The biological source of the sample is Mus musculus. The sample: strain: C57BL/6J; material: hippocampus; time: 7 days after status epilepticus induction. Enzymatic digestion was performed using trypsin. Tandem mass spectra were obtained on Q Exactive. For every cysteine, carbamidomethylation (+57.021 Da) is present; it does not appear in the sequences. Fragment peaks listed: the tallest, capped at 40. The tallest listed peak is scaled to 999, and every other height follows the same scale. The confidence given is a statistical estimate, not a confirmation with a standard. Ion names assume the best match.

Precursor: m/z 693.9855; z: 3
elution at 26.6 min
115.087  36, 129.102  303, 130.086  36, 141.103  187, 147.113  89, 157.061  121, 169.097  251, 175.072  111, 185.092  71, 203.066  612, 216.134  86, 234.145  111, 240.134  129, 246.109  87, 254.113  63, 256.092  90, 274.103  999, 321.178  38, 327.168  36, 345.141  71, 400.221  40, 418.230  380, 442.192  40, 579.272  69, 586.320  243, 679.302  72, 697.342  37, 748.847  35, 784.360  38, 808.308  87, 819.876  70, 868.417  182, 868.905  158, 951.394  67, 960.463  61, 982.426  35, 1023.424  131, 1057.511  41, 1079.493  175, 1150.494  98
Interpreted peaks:
y1: 147.113
y2: 234.145
y3: 321.178
y4: 418.230
y6: 586.320
y10: 960.463
y11: 1057.511
y15++: 748.847
y16++: 784.360
y17++: 819.876
y18++: 868.417
b2: 203.066
b3: 274.103
b4: 345.141
b5: 442.192
b9: 808.308
b11: 1023.424
y1-H2O: 129.102
y1-NH3: 130.086
y2-H2O: 216.134
y4-H2O: 400.221
y7-H2O: 697.342
b3-H2O: 256.092
a2: 175.072
a3: 246.109
internal AP-CO: 141.103
internal AP: 169.097
internal PS: 185.092
internal AAP: 240.134
internal PAAS: 327.168
Potential peptides:
  SDAAPAASDSKPSSAEPAPSSK plus a sodium ion in place of a proton (+21.982 Da), site not determined: 0.90
Protein's organism: Mus musculus
Precursor neutral mass: 2078.935 Da